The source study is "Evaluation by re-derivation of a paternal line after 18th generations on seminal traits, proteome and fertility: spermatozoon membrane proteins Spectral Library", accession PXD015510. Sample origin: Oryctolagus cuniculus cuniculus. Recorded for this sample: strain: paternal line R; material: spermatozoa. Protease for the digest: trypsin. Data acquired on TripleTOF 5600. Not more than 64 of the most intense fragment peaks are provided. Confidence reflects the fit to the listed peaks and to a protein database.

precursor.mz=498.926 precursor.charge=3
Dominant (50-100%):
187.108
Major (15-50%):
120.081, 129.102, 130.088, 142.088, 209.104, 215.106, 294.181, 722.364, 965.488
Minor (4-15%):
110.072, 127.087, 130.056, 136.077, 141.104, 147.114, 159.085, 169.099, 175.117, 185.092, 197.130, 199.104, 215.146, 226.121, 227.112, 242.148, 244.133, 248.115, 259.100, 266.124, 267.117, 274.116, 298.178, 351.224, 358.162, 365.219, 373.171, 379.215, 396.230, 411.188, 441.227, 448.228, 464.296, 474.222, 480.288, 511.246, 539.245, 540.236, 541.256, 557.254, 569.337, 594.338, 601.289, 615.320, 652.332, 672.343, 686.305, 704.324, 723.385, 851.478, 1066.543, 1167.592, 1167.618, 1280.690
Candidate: DVITTDKEEVAFK
Confidence in the match: confident
Chemical formula: C66H107N15O24
Calculated monoisotopic mass: 1493.7613 Da
Intensity explained: 49%
Cleavages seen: 9 of 12
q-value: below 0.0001
Taxon: Oryctolagus cuniculus
Order not shown by the fragments: D1-V2, D6-K7
Ion assignments: F immonium (120.081), y1-18 (129.102), y1-17 (130.088), y1 (147.114), a2 (187.108), b2 (215.106), y2 (294.181), int EEV (358.162), y3 (365.219), int DKE (373.171), y4 (464.296), int TDKE (474.222), b11(2+) (601.289), y6 (722.364), y8 (965.488), y9 (1066.543), y10 (1167.592), y11 (1280.690)